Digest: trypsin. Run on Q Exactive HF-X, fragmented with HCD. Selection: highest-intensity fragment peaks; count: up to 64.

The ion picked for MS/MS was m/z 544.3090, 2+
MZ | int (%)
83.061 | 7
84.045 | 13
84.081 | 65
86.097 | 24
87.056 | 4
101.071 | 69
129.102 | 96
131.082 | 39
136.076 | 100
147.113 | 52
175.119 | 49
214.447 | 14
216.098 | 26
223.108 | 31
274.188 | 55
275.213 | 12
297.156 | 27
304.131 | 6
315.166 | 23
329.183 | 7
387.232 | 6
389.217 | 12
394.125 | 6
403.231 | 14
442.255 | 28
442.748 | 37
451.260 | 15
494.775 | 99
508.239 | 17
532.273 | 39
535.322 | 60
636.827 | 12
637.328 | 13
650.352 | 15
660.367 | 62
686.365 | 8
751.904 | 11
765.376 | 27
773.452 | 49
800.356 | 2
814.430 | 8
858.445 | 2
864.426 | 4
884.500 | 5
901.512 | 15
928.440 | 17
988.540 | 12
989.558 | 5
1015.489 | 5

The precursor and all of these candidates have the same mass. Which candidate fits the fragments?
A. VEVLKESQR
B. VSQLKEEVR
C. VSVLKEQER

Answer: B
The matched b and y ions number 3 for A, 13 for B and 5 for C.

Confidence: 99%
Assignments: immonium E-H2O at 84.045, immonium K-NH3 at 84.081, immonium L/I at 86.097, immonium Q at 101.071, y1 at 175.119, internal SQ at 216.098, y2 at 274.188, b3-H2O at 297.156, b3 at 315.166, internal SQL at 329.183, y6 2+ at 387.232, y3 at 403.231, y7-H2O 2+ at 442.255, y7-NH3 2+ at 442.748, y7 2+ at 451.260, y8 2+ at 494.775, y4 at 532.273, y5 at 660.367, y6 at 773.452, b7 at 814.430, y7 at 901.512, y8 at 988.540